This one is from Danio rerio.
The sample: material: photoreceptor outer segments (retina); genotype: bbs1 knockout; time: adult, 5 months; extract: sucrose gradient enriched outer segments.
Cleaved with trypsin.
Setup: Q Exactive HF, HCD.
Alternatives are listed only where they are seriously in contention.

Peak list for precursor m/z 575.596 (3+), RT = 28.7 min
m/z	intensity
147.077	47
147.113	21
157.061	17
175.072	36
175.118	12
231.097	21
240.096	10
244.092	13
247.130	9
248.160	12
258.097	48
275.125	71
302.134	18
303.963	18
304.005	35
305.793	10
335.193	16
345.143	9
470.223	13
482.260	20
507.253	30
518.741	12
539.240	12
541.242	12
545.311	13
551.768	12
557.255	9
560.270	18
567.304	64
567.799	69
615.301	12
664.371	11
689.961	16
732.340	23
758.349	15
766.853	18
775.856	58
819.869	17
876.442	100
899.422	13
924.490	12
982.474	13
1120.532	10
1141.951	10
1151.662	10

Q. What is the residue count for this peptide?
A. Its length is 16 residues.

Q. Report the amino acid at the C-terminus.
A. That is lysine (K).

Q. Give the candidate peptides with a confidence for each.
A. SSSSEQHTDANVFSTK
Estimated confidence: 0.99

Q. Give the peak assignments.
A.
y14++ 775.856
a2 147.077
b2 175.072
y13++ 732.340
y1 147.113
y4 482.260
y10++ 560.270
y14-H2O++ 766.853
b2-H2O 157.061
y3 335.193
y9 982.474
b3-H2O 244.092
y11-H2O++ 615.301
y2 248.160
internal SEQ 345.143